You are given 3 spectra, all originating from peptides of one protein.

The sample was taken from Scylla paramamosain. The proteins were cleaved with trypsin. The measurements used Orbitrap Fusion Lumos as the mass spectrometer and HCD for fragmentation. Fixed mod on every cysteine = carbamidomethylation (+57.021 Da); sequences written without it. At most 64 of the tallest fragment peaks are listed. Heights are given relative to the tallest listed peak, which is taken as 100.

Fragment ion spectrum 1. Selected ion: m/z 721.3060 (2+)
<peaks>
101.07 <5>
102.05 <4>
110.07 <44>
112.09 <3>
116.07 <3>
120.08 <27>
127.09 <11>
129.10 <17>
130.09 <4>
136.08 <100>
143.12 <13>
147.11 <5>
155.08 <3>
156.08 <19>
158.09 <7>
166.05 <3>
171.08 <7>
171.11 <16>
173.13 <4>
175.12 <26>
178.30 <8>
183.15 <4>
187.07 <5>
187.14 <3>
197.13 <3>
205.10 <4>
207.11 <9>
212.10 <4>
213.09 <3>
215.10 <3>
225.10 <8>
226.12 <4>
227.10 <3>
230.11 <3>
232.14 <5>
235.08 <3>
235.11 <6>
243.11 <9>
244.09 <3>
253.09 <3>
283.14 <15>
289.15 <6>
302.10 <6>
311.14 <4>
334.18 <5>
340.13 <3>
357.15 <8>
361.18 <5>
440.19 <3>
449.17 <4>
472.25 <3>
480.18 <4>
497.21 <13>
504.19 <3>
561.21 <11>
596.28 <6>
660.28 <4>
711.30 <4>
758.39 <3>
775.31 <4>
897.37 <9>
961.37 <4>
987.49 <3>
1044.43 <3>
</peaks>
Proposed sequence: VAYFGEDVGM[+15.9949]NSH, secure, 99%
Labelled peaks:
  102.05 imm(E)
  110.07 imm(H)
  120.08 imm(F)
  136.08 imm(Y)
  143.12 a2
  156.08 y1
  171.11 b2
  187.07 int(GE)
  205.10 int(FG)
  207.11 int(AY-CO)
  215.10 int(DV)
  225.10 y2-H2O
  235.11 int(AY)
  243.11 y2
  283.14 int(YF-CO)
  302.10 int(GED)
  311.14 int(YF)
  334.18 b3
  340.13 y3-NH3
  357.15 y3
  440.19 y4-CH4SO
  449.17 int(FGED)
  497.21 y5-CH4SO
  504.19 y4
  561.21 y5
  596.28 y6-CH4SO
  660.28 y6
  711.30 y7-CH4SO
  775.31 y7
  897.37 y9-CH4SO
  961.37 y9
  1044.43 y10-CH4SO

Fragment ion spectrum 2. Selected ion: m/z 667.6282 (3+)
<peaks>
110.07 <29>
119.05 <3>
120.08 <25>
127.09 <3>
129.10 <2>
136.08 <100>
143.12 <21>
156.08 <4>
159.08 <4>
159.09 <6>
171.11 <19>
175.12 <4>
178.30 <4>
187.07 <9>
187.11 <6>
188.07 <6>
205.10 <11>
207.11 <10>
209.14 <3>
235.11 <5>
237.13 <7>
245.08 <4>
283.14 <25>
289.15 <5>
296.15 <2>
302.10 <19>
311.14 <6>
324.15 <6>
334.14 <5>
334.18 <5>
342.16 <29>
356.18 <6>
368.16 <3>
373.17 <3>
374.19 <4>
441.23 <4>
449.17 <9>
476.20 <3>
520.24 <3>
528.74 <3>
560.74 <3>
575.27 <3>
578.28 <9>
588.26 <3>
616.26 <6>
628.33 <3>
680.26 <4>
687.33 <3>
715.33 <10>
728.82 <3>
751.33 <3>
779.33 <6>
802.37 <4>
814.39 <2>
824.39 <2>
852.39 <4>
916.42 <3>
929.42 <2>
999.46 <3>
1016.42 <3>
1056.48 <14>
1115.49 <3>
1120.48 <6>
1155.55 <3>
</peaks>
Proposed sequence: VAYFGEDVGM[+15.9949]NSHHVHW, secure, 99%
Labelled peaks:
  110.07 imm(H)
  120.08 imm(F)
  136.08 imm(Y)
  143.12 a2
  159.08 int(GE-CO)
  159.09 imm(W)
  171.11 b2
  187.07 int(GE)
  205.10 y1
  207.11 int(AY-CO)
  209.14 int(HV-CO)
  235.11 int(AY)
  237.13 int(HV)
  245.08 int(ED)
  283.14 int(YF-CO)
  302.10 int(GED)
  311.14 int(YF)
  324.15 y2-H2O
  334.14 int(FGE)
  334.18 b3
  342.16 y2
  368.16 int(YFG)
  374.19 int(HHV)
  441.23 y3
  449.17 int(FGED)
  476.20 int(NSHH)
  528.74 y9-CH4SO++
  560.74 y9++
  578.28 y4
  802.37 y6
  916.42 y7
  999.46 y8-CH4SO
  1056.48 y9-CH4SO
  1120.48 y9
  1155.55 y10-CH4SO

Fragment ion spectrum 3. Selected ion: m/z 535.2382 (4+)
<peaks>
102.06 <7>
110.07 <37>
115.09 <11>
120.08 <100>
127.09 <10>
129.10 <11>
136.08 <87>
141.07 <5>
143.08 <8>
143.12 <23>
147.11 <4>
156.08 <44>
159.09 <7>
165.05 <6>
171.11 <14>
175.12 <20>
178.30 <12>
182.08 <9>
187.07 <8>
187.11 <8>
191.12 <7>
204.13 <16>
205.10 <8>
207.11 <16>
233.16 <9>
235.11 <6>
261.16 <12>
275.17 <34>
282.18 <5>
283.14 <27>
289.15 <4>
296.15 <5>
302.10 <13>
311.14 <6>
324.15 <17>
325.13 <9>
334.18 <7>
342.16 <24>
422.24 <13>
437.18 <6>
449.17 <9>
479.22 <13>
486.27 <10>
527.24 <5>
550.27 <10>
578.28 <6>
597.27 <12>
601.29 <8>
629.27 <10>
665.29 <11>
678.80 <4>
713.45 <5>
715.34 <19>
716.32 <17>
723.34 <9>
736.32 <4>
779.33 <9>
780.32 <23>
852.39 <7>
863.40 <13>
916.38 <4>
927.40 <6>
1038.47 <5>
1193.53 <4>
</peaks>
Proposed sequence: VAYFGEDVGM[+15.9949]NSHHVHWH, secure, 99%
Labelled peaks:
  102.06 imm(E)
  110.07 imm(H)
  120.08 imm(F)
  136.08 imm(Y)
  143.12 a2
  156.08 y1
  159.09 imm(W)
  171.11 b2
  187.07 int(GE)
  205.10 int(FG)
  207.11 int(AY-CO)
  235.11 int(AY)
  283.14 int(YF-CO)
  302.10 int(GED)
  311.14 int(YF)
  324.15 y2-H2O
  334.18 b3
  342.16 y2
  449.17 int(FGED)
  479.22 y3
  527.24 y8++
  578.28 y4
  597.27 y10-CH4SO++
  629.27 y10++
  678.80 y11++
  715.34 y5
  736.32 y12++
  852.39 y6
  863.40 b8-H2O
  1193.53 y10-CH4SO

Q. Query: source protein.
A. Tyrosinase copper-binding domain-containing protein (O3P69_004987, A0AAW0UCQ1).

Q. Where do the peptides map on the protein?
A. VAYFGEDVGMNSH (197-209), VAYFGEDVGMNSHHVHW (197-213), VAYFGEDVGMNSHHVHWH (197-214).

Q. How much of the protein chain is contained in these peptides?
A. Sequence coverage: 18/664 residues, 3%.